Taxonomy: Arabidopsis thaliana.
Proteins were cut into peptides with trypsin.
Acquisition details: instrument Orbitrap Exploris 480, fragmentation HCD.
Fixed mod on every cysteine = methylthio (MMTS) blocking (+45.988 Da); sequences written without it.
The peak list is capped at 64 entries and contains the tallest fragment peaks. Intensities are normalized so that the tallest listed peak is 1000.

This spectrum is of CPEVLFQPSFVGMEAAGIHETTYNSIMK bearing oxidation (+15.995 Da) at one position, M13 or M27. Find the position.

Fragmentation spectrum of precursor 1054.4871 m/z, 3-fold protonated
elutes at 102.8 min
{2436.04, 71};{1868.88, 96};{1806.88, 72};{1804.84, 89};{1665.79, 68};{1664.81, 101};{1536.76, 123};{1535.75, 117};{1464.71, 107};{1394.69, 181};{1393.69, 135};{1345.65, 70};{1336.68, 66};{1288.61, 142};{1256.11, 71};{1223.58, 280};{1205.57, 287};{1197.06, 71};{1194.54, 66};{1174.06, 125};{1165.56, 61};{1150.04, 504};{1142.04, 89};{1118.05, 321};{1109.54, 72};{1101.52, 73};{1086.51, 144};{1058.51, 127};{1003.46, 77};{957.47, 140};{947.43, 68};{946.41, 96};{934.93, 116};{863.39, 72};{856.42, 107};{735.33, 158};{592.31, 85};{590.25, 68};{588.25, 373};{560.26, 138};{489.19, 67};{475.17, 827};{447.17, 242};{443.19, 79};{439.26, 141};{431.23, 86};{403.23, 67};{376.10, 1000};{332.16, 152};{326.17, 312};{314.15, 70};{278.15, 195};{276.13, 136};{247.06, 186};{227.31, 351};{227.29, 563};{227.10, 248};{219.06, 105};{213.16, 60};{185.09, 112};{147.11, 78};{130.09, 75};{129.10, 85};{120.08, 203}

The modification is assigned to M13: CPEVLFQPSFVGM[Oxidation]EAAGIHETTYNSIMK. Evidence: y2+ at 278.15, y9+ at 1086.51 and y10+ at 1223.58. Fits M13. Does not fit M27.

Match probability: 99%
Labelled peaks: 120.08 = F immonium, 129.10 = y1-H2O+, 130.09 = y1-NH3+, 147.11 = y1+, 185.09 = internal PS, 213.16 = internal VL, 219.06 = a2+, 227.10 = internal PE, 247.06 = b2+, 276.13 = internal FQ, 278.15 = y2+, 314.15 = internal PSF-H2O, 326.17 = internal PEV, 332.16 = internal PSF, 376.10 = b3+, 431.23 = internal PSFV, 439.26 = internal PEVL, 447.17 = a4+, 475.17 = b4+, 560.26 = a5+, 588.25 = b5+, 592.31 = y5+, 735.33 = b6+, 856.42 = y7+, 863.39 = b7+, 934.93 = y17++, 957.47 = y8+, 1086.51 = y9+, 1101.52 = y20++, 1118.05 = y21-CH4SO++, 1150.04 = y21++, 1194.54 = b10+, 1205.57 = y10-H2O+, 1223.58 = y10+, 1336.68 = y11+, 1393.69 = y12+, 1394.69 = y12+ iso1, 1464.71 = y13+, 1535.75 = y14+, 1536.76 = y14+ iso1, 1664.81 = y15+, 1868.88 = y17+